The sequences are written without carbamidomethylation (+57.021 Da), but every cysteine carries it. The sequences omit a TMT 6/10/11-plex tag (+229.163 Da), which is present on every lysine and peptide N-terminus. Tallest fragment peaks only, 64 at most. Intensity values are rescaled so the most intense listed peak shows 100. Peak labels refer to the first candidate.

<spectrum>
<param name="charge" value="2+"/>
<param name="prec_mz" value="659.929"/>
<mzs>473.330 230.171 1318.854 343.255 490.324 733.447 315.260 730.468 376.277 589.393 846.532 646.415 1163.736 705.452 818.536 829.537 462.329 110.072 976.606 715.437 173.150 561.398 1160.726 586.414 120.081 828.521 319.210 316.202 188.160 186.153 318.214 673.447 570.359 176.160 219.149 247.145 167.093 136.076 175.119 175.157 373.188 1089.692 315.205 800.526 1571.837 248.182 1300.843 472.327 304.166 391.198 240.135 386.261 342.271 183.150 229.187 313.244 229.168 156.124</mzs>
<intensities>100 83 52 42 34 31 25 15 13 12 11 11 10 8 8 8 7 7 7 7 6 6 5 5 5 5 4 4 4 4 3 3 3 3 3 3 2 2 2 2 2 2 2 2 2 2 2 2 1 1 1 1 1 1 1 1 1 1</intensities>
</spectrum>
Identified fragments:
mz,ion
376.277,y1 +K
473.330,y2 +P
586.414,y3 +I
673.447,y4 +S
730.468,y5 +G
829.537,y6 +V
976.606,y7 +F
343.255,b1 +L
490.324,b2 +F
589.393,b3 +V
646.415,b4 +G
733.447,b5 +S
846.532,b6 +I
715.437,b5-H2O
828.521,b6-H2O
315.260,a1
462.329,a2
561.398,a3
705.452,a5
818.536,a6
1318.854,precursor
219.149,int FV-CO
247.145,int FV
304.166,int FVG
391.198,int FVGS
120.081,immonium F
230.171,tag ion
Proposed sequence: LFVGSIPK
Conf.: 99%
Modifications: only the fixed ones
Molecular formula: C58[13C]8H109N11[15N]2O14
Monoisotopic mass: 1317.8426 Da
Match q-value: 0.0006
Observed mass: 1317.843 Da
Order not fixed by the main ion series: none

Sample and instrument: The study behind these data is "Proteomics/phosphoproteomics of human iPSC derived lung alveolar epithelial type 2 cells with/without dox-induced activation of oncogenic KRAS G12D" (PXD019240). The sample was obtained from Homo sapiens. Conditions of this sample: strain: iPSC line with NKX2-1 GFP and SFTPC tdTomato reporters; material: iPSC-derived alveolar epithelial type 2 cells; genotype: doxycycline-inducible KRAS G12D in AAVS1; extract: whole proteome; tmt mix: doxycycline vs vehicle. Cleaved with trypsin. The instrument used was Q Exactive HF-X. Processing: isotope clusters collapsed and converted to charge 1; other peaks left as measured.